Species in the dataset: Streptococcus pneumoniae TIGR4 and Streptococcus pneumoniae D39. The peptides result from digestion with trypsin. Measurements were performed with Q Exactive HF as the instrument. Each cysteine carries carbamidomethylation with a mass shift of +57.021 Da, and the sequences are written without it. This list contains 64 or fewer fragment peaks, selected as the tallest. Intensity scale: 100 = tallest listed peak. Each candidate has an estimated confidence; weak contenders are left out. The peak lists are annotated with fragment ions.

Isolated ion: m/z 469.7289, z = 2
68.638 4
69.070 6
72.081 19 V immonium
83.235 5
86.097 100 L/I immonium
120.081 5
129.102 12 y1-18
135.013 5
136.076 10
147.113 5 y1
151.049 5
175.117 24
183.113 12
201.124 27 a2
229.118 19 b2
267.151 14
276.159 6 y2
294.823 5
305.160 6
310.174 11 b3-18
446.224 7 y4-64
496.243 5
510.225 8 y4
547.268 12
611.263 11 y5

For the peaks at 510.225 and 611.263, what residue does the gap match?
Gap 101.038: threonine (T), residue mass 101.048.

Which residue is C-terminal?
Lysine (K).

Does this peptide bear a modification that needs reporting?
Yes. Modification list: oxidation on M6.

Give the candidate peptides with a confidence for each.
1) IDVTSM[+15.9949]EK, 0.99